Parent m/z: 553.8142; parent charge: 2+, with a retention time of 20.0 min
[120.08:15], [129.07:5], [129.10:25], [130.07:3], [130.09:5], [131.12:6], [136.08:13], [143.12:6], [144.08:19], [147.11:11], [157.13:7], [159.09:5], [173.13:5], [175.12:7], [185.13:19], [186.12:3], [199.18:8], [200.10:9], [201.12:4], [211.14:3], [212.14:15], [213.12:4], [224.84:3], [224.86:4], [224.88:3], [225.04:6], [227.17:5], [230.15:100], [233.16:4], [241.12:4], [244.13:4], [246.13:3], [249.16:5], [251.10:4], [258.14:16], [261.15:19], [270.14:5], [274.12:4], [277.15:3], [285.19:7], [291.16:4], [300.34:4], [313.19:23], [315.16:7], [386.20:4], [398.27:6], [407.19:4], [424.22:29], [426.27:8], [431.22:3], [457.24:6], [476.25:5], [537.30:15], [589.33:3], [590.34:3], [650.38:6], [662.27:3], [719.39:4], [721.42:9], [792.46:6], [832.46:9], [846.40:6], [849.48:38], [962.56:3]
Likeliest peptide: [Carbamidomethyl]-SLGAAIIYNK - likely
Measured neutral mass: 1105.614 Da
Marked peaks: 129.07 = internal GA, 129.10 = y1-H2O, 130.09 = y1-NH3, 136.08 = Imm-Y, 147.11 = y1, 157.13 = internal AI-CO, 185.13 = internal AI, 199.18 = internal II-CO, 200.10 = internal GAA, 227.17 = internal II, 230.15 = a2, 244.13 = y2-NH3, 249.16 = internal IY-CO, 258.14 = b2, 261.15 = y2, 277.15 = internal IY, 313.19 = internal LGAA, 315.16 = b3, 386.20 = b4, 407.19 = y3-NH3, 424.22 = y3, 457.24 = b5, 537.30 = y4, 650.38 = y5, 721.42 = y6, 792.46 = y7, 832.46 = y8-NH3, 849.48 = y8, 962.56 = y9

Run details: The sample was sourced from Arabidopsis thaliana. Protease for the digest: trypsin. The fragmentation method was HCD, and the measurements were made on LTQ.